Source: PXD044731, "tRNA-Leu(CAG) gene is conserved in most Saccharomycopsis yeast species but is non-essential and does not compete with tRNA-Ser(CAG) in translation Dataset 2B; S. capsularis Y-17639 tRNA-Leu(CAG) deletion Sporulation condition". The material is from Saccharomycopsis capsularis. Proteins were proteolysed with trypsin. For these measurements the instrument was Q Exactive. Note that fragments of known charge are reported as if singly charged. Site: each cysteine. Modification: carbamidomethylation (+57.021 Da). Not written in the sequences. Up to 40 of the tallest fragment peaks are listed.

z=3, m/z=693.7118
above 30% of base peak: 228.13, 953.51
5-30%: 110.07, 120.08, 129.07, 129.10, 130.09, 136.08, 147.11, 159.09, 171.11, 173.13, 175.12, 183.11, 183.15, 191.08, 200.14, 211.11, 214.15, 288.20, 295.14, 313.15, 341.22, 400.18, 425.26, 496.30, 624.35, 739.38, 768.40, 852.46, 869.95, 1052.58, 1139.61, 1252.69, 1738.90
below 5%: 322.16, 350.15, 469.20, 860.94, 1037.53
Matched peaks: 228.13: b2, 953.51: y8, 1139.61: y10, 211.11: b2-NH3, 739.38: y6, 624.35: y5, 110.07: imm(H), 200.14: a2, 852.46: y7, 175.12: y1, 1052.58: y9, 400.18: internal-PTNS, 1738.90: y16, 341.22: b3, 869.95: y16++, 313.15: internal-PTN, 288.20: y2, 496.30: y4, 425.26: y3, 295.14: internal-PTN-H2O, 1252.69: y11
Putative peptide: LNLPTNSSISVTLDQAHLR [99%]
Mods: none
Intensity explained: 70%
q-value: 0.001